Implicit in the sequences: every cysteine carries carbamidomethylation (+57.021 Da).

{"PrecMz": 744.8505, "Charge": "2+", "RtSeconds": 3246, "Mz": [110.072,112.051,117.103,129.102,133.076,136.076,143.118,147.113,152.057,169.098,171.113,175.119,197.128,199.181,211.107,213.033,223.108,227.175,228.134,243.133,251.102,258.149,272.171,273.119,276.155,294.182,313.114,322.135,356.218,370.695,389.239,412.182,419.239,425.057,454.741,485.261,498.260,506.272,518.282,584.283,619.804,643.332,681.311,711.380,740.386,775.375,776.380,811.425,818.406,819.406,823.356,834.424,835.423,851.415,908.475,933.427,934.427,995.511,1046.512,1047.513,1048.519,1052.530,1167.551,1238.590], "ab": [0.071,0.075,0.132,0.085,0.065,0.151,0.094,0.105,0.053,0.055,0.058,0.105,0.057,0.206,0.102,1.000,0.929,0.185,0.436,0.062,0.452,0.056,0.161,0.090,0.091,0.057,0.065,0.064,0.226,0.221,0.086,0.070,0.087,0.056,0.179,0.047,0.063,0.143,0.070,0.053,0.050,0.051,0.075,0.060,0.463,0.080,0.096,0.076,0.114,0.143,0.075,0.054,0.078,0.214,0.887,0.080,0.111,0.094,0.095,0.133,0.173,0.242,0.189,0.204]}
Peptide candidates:
#1 SYADGSPAPHSFPR - very high, 99%
PTMs: none | Molecular formula: C66H93N19O21 | Monoisotopic mass: 1487.6793 Da | Error: +4.8 ppm | Matched intensity: 47% | Bonds covered: 12 of 13 | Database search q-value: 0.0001 | Protein's organism: Caenorhabditis elegans
Annotated peaks: a(2) 223.108, y(8) 908.475, y(6) 740.386, b(2) 251.102, y(10) 1052.530, y(12) 1238.590, y(11) 1167.551, y(8)^2 454.741, y(2) 272.171, imm Y 136.076, y(4) 506.272, y(1) 175.119, y(9) 995.511, y(3) 419.239, y(7) 811.425, imm H 110.072, b(3) 322.135, y(9)^2 498.260, PA internal 169.098, y(11)^2 584.283, y(5) 643.332, y(12)^2 619.804

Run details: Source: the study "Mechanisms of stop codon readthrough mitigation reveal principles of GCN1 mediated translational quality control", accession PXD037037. Organisms in this study: Caenorhabditis elegans and Homo sapiens. Peptides were generated by digestion with trypsin. Setup: Q Exactive HF, HCD.